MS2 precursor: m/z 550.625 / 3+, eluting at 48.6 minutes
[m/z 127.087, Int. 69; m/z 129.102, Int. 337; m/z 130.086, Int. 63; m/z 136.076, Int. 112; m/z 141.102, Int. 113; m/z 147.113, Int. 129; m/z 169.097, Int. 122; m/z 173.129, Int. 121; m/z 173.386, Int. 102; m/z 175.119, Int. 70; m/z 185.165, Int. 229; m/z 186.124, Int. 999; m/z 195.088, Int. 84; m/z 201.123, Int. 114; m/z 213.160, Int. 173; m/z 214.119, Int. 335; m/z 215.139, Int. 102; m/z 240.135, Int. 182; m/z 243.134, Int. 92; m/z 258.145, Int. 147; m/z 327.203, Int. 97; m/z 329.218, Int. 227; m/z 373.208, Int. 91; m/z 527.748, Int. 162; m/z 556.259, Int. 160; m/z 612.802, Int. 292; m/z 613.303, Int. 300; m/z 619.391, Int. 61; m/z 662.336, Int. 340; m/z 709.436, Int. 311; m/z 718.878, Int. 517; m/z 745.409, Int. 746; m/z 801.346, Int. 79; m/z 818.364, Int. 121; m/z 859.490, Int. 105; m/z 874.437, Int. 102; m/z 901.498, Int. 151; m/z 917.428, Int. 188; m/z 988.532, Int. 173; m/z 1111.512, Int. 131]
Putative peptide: NVIVLGHVQDENGQK - near certain
Formula: C70H116N22O24
Calculated monoisotopic mass: 1648.8533 Da
Matched intensity: 60%
Cleavages seen: 8 of 14
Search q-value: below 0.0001
Precursor neutral mass: 1648.853 Da
Ions assigned:
- 147.113: y1 +K
- 818.364: y7
- 917.428: y8 +V
- 527.748: y9++ +H
- 1111.512: y10 +G
- 556.259: y10++
- 612.802: y11++ +L
- 662.336: y12++ +V
- 718.878: y13++ +I
- 214.119: b2 +NV
- 327.203: b3 +I
- 129.102: y1-H2O
- 130.086: y1-NH3
- 258.145: y2-NH3
- 186.124: a2
- 185.165: internal VI-CO
- 195.088: internal GH
- 213.160: internal VI
- 613.303: y11++ iso1

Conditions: The sample: organism: human gut microbiota; material: fecal microbes (stool). Digestion enzyme: trypsin. Fragmentation by HCD; spectra measured on Orbitrap Fusion.